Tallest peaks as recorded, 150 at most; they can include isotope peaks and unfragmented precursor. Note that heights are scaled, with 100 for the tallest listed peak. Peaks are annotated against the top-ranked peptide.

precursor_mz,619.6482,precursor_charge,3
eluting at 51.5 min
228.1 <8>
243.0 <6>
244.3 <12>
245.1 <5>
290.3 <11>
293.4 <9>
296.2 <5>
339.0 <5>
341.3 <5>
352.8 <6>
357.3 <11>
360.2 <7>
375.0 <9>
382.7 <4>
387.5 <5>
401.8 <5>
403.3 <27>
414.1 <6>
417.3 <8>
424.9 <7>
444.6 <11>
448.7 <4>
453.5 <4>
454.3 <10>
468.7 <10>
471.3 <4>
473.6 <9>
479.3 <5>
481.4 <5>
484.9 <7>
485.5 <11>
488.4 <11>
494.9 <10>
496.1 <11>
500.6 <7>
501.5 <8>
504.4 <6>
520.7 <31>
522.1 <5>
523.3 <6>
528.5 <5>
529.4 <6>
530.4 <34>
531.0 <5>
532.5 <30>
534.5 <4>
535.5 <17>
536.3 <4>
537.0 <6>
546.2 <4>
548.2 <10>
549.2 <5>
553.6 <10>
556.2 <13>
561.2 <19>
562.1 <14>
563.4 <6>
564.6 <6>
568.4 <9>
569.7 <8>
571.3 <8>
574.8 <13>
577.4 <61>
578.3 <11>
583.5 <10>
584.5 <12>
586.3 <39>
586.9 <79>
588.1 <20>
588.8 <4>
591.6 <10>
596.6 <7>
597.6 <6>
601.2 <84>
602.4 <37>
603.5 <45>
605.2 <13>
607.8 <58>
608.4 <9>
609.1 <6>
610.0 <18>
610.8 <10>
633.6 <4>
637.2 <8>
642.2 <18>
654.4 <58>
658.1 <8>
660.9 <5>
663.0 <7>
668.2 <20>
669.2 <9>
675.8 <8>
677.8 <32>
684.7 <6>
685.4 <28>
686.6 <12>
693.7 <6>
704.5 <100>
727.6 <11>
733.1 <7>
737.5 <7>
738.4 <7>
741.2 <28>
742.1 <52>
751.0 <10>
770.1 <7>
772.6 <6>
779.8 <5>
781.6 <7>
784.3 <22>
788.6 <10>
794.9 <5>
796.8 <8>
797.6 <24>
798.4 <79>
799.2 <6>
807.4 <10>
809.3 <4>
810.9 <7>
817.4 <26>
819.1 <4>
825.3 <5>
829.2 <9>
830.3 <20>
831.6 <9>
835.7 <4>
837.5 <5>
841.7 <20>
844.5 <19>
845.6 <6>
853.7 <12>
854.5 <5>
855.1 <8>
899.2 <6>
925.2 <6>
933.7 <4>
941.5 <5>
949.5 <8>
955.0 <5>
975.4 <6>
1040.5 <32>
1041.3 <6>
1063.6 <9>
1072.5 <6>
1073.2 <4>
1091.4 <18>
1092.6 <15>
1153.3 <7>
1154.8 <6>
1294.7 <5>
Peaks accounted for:
* 290.3 = y2 +DR
* 403.3 = y3 +I
* 532.5 = y4 +E
* 603.5 = y5 +A
* 704.5 = y6 +T
* 817.4 = y7 +L
* 473.6 = y8++ +Q
* 530.4 = y9++ +N
* 586.9 = y10++ +I
* 751.0 = y13++ +QAE
* 807.4 = y14++ +I
* 244.3 = b2 +NE
* 357.3 = b3 +I
* 556.2 = b5 +QA
* 685.4 = b6 +E
* 798.4 = b7 +I
* 1040.5 = b9 +NQ
* 520.7 = b9++
* 577.4 = b10++ +L
* 784.3 = b14++
* 568.4 = b10-H2O++
* 654.4 = b12-H2O++
* 799.2 = b7 iso1
* 1041.3 = b9 iso1
Match: NEIQAEINQLTAEIDR (0.99)
Modifications: none | Molecular formula: C77H129N23O30 | Monoisotopic mass: 1855.9276 Da | Mass error: -2.6 ppm | Matched intensity: 36% | Cleavages seen: 12 of 15 | Precursor neutral mass: 1855.923 Da | Stretches of unproven order: N1-E2, Q4-A5, D15-R16

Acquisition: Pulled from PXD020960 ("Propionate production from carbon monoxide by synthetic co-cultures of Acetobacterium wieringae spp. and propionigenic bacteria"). Species listed for the study: Acetobacterium wieringae and Anaerotignum neopropionicum DSM 3847. Peptides were generated by digestion with trypsin. How were the spectra acquired? On LTQ Orbitrap, using CID. Expect fragment mass errors of up to 0.5 m/z.